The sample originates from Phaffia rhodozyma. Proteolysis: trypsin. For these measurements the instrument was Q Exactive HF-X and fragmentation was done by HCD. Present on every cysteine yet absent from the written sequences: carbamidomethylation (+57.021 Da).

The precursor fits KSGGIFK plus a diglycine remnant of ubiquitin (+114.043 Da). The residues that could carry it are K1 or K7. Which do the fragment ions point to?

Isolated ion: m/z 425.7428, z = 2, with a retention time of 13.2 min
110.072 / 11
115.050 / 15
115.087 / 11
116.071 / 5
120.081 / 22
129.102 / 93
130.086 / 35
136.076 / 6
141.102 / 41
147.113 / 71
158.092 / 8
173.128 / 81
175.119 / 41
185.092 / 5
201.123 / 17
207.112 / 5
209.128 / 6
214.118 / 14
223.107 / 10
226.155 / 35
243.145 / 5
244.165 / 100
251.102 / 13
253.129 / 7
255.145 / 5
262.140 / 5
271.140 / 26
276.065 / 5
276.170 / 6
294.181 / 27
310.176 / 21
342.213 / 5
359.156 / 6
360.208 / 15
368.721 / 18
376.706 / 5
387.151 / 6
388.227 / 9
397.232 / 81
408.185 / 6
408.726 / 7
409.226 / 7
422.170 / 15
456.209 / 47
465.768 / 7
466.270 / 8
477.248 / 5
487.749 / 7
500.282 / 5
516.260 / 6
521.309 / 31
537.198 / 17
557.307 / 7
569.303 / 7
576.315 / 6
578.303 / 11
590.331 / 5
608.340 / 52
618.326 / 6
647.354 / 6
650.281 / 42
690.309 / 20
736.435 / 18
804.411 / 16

A fit to y1 at 147.113, y2 at 294.181 and y6 at 608.340 is obtained with K1 and not with K7. The site turns out to be K1: K[GG]SGGIFK.

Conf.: secure
Identified fragments: 120.081: imm. F, 129.102: y1-H2O, 130.086: y1-NH3, 147.113: y1, 276.170: y2-H2O, 294.181: y2, 521.309: y5, 557.307: b5, 590.331: y6-H2O, 608.340: y6